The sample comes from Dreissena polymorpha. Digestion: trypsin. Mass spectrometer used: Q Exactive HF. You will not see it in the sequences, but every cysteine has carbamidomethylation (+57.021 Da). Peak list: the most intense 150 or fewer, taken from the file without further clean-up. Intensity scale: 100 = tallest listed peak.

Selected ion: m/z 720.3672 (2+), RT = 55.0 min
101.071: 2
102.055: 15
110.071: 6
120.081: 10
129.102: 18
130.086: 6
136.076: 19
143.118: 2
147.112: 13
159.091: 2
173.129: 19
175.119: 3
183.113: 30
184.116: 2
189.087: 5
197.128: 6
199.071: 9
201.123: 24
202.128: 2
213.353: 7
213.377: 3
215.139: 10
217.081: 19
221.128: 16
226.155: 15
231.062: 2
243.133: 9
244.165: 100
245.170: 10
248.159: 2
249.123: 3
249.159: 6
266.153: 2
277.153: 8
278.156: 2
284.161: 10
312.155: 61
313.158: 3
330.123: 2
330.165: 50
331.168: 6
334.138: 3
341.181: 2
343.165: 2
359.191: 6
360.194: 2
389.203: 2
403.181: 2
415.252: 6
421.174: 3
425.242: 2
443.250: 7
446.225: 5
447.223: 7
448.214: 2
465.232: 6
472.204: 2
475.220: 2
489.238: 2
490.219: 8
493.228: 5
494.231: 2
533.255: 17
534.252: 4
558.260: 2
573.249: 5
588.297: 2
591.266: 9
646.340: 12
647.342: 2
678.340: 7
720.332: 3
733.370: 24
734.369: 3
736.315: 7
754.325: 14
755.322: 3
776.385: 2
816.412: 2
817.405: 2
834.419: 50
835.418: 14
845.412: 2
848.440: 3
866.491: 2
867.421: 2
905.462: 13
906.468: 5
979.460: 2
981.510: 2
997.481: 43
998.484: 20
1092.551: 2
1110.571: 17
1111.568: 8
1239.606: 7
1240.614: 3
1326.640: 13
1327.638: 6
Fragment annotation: 147.112 = y1, 244.165 = y2, 359.191 = y3, 446.225 = y4, 533.255 = y5, 646.340 = y6, 733.370 = y7, 834.419 = y8, 997.481 = y9, 1110.571 = y10, 1239.606 = y11, 1326.640 = y12, 201.123 = b2, 330.165 = b3, 443.250 = b4, 129.102 = y1-H2O, 130.086 = y1-NH3, 226.155 = y2-H2O, 341.181 = y3-H2O, 816.412 = y8-H2O, 1092.551 = y10-H2O, 183.113 = b2-H2O, 312.155 = b3-H2O, 425.242 = b4-H2O, 588.297 = b5-H2O, 776.385 = b7-H2O, 173.129 = a2, 415.252 = a4, 189.087 = internal-TS, 199.071 = internal-SE-H2O, 215.139 = internal-EL-CO, 217.081 = internal-SE, 243.133 = internal-EL, 249.159 = internal-LY-CO, 277.153 = internal-LY, 389.203 = internal-TSLS, 403.181 = internal-LSSD, 465.232 = internal-LYTS, 493.228 = internal-SELY, 102.055 = imm E, 136.076 = imm Y, 184.116 = b2-H2O isotope, 202.128 = b2 isotope, 245.170 = y2 isotope, 278.156 = internal-LY isotope, 313.158 = b3-H2O isotope, 331.168 = b3 isotope, 360.194 = y3 isotope, 494.231 = internal-SELY isotope, 647.342 = y6 isotope, 734.369 = y7 isotope, 835.418 = y8 isotope, 998.484 = y9 isotope, 1111.568 = y10 isotope, 1240.614 = y11 isotope, 1327.638 = y12 isotope
Peptide: ISELYTSLSSDPK
Est. probability: 0.99
Formula: C63H102N14O24 | Error: +0.5 ppm | Share of listed intensity explained: 80% | Bond coverage: 12 of 12 | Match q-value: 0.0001 | Protein: Uncharacterized protein (DPMN_012308, A0A9D4N5A3) | Location: 326-338 | Species: Dreissena polymorpha | Order not shown by the fragments: none
Likely also present: TFDGIGGLSGGGATTK, charge 2, m/z 719.86; its peaks: 248.159 = y2, 249.123 = b2, 421.174 = b4, 534.252 = b5, 678.340 = y8, 848.440 = y10, 905.462 = y11